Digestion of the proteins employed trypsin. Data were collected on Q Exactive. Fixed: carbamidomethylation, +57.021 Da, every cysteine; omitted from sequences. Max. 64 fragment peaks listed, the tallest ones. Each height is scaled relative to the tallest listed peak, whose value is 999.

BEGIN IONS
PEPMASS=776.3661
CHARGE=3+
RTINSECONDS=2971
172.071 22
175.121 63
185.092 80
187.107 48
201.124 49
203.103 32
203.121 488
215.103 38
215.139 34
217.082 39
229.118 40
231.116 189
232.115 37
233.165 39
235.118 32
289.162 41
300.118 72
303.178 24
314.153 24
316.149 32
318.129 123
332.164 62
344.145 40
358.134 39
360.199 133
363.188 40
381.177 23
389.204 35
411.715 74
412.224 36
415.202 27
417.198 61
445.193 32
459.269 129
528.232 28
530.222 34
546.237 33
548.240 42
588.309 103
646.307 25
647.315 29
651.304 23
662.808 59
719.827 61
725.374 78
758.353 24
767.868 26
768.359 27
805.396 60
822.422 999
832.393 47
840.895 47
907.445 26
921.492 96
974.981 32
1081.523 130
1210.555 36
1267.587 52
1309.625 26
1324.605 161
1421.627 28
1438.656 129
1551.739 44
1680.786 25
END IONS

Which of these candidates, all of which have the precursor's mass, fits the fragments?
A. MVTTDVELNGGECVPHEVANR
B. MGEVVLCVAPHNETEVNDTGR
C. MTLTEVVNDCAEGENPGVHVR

A fits best. Looking at matched b and y ions, we get 24 for A, 1 for B and 3 for C.

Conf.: confident, 99%
Ions assigned:
175.121,y1
289.162,y2
360.199,y3
459.269,y4
588.309,y5
725.374,y6
363.188,y6^2
822.422,y7
411.715,y7^2
921.492,y8
1081.523,y9
1210.555,y10
1267.587,y11
1324.605,y12
662.808,y12^2
1438.656,y13
719.827,y13^2
1551.739,y14
1680.786,y15
840.895,y15^2
231.116,b2
332.164,b3
548.240,b5
647.315,b6
805.396,y7-NH3
1421.627,y13-NH3
314.153,b3-H2O
415.202,b4-H2O
530.222,b5-H2O
203.121,a2
172.071,internal-NG
185.092,internal-TT-H2O
187.107,internal-DV-CO
201.124,internal-VT
203.103,internal-TT
215.103,internal-DV
217.082,internal-TD
229.118,internal-VE
235.118,internal-PH
300.118,internal-TTD-H2O
316.149,internal-TDV
318.129,internal-TTD
344.145,internal-DVE
358.134,internal-NGGE
417.198,internal-VTTD
445.193,internal-TDVE